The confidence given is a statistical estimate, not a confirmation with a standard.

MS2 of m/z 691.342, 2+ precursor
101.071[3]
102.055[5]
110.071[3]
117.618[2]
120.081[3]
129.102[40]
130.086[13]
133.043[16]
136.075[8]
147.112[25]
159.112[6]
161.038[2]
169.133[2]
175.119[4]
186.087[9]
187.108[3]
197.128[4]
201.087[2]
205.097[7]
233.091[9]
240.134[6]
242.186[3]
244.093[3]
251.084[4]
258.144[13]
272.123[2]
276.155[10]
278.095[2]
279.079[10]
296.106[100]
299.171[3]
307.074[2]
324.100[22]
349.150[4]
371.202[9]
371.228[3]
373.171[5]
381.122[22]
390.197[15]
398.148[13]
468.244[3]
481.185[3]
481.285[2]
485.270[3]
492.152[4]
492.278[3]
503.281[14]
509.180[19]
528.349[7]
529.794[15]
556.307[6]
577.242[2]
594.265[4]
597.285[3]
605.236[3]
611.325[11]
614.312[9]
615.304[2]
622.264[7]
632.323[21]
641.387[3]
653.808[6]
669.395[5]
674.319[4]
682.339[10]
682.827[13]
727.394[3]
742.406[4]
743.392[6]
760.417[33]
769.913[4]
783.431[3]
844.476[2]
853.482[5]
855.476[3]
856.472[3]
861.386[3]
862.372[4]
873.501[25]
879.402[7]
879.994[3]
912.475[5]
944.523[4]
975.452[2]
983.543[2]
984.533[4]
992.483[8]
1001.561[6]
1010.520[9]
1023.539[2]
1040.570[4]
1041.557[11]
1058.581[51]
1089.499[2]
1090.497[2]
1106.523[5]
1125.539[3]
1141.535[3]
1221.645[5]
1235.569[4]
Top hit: C(cam)YGQIKELNEK
Estimated confidence: firm, 99%
Next best: n/a
Elemental formula: C59H96N16O20S; Explained intensity: 77%; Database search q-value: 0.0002; Source protein: Desmoplakin (DSP, P15924); Stretches of unproven order: none
Explained peaks: 101.071 is Imm-Q, 102.055 is Imm-E, 129.102 is y(1)-H2O, 130.086 is y(1)-NH3, 133.043 is a(1), 136.075 is Imm-Y, 147.112 is y(1), 186.087 is int(GQ), 242.186 is int(IK), 244.093 is int(NE), 258.144 is y(2)-H2O, 276.155 is y(2), 296.106 is a(2), 299.171 is int(GQI), 324.100 is b(2), 349.150 is int(YGQ), 371.228 is int(IKE), 373.171 is y(3)-NH3, 381.122 is b(3), 390.197 is y(3), 481.185 is a(4), 485.270 is y(4)-H2O, 492.152 is b(4)-NH3, 492.278 is y(8)-H2O^2+, 503.281 is y(4), 509.180 is b(4), 529.794 is y(9)^2+, 594.265 is a(5), 605.236 is b(5)-NH3, 611.325 is y(10)^2+, 614.312 is y(5)-H2O, 622.264 is b(5), 632.323 is y(5), 682.339 is p-H2O^2+, 682.827 is p-NH3^2+, 742.406 is y(6)-H2O, 743.392 is y(6)-NH3, 760.417 is y(6), 856.472 is y(7)-NH3, 861.386 is b(7)-H2O, 862.372 is b(7)-NH3, 873.501 is y(7), 879.402 is b(7), 975.452 is b(8)-NH3, 983.543 is y(8)-H2O, 984.533 is y(8)-NH3, 992.483 is b(8), 1001.561 is y(8), 1040.570 is y(9)-H2O, 1041.557 is y(9)-NH3, 1058.581 is y(9), 1089.499 is b(9)-NH3, 1090.497 is b(9)-NH3 13C, 1106.523 is b(9), 1221.645 is y(10), 1235.569 is b(10)

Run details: Species of origin: Homo sapiens. Experimental condition: material: right atrium biopsy; clinical group: mitral valve regurgitation; fraction: 12. Digestion was done with trypsin. Fragmentation by HCD; spectra measured on Q Exactive.